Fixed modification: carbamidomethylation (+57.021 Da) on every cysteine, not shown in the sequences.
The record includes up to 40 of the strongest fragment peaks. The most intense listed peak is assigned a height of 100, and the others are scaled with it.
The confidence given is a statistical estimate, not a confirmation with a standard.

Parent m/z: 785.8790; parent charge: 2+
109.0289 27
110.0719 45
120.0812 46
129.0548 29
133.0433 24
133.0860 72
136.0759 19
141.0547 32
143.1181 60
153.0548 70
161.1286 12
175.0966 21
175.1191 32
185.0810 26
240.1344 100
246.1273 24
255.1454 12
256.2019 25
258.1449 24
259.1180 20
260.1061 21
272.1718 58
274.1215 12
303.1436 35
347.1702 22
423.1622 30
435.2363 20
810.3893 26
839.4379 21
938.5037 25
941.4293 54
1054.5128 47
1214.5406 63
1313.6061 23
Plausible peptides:
#1 ASVVCLMNNFYPR 0.99
Molecular formula: C69H107N19O19S2
Theoretical neutral mass: 1569.7432 Da
Backbone bonds with an ion: 8 of 12
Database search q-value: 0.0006
Precursor neutral mass: 1569.743 Da
Order not shown by the fragments: A1-V3, N8-F10
Annotation:
| m/z | ion |
|---|---|
| 120.08 | imm F |
| 133.04 | imm C(cam) |
| 136.08 | imm Y |
| 175.12 | y1 |
| 240.13 | b3-H2O |
| 246.13 | int CL-CO |
| 255.15 | y2-NH3 |
| 258.14 | b3 |
| 260.11 | int VC |
| 272.17 | y2 |
| 274.12 | int CL |
| 435.24 | y3 |
| 810.39 | y6 |
| 941.43 | y7 |
| 1054.51 | y8 |
| 1214.54 | y9 |
| 1313.61 | y10 |

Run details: Sample origin: Rattus norvegicus. Recorded for this sample: method: nanoLC-MS/MS, data-dependent acquisition, label-free. The enzyme used for digestion was trypsin.